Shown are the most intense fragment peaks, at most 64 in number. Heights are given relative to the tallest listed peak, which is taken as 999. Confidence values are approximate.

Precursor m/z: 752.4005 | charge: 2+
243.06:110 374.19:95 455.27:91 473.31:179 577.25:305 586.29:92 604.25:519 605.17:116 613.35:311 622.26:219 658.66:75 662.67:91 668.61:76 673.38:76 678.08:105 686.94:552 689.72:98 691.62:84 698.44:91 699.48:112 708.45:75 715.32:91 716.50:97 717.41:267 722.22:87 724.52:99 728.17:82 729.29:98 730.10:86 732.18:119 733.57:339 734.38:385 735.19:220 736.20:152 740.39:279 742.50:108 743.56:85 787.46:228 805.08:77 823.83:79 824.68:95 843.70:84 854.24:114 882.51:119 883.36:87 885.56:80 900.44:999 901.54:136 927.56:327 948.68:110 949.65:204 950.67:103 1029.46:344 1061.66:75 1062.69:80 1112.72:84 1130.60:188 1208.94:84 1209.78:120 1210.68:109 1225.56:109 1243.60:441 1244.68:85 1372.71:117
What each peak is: b8 (900.44) | y5 (604.25) | y11 (1243.60) | b9 (1029.46) | y8 (927.56) | b5 (577.25) | y6 (717.41) | b7 (787.46) | b10 (1130.60) | b8+i (901.54) | b8-H2O (882.51) | b12 (1372.71) | y5+i (605.17) | b2-H2O or y2-H2O (243.06) | b11-H2O or y11-H2O (1225.56) | y3 (374.19) | y5-H2O (586.29) | y11+i (1244.68)
Call: LFSDNPLIETLEI
Est. probability: 98%
Elemental formula: C69H110N14O23; Monoisotopic mass: 1502.7868 Da; Error: -0.3 ppm; Intensity explained: 43%; Protein match: Magnesium transporter (sapB_1, A0AAX3GXK1); Location: 212-224; Organism: Clostridioides difficile; Neutral mass: 1502.786 Da

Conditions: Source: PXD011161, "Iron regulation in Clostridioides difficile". The sample originates from Clostridioides difficile 050-P50-2011. Cells lysed by sonication in urea/thiourea/CHAPS buffer, acetone precipitation, SDS-PAGE with lanes cut into 10 slices, in-gel trypsin digestion; nanoLC (self-packed C18, 80 min acetic acid/acetonitrile gradient) on an Orbitrap Elite. Sample details: material: cells (cytoplasmic proteome); genotype: wild type; treatment: low iron; dose: 0.2 µM iron; time: exponential growth phase; medium: Clostridium difficile minimal medium (CDMM). Digested with trypsin. The instrument in this experiment was LTQ Orbitrap Elite; ions were fragmented by CID. MS2 resolution: low (0.5 m/z tolerance).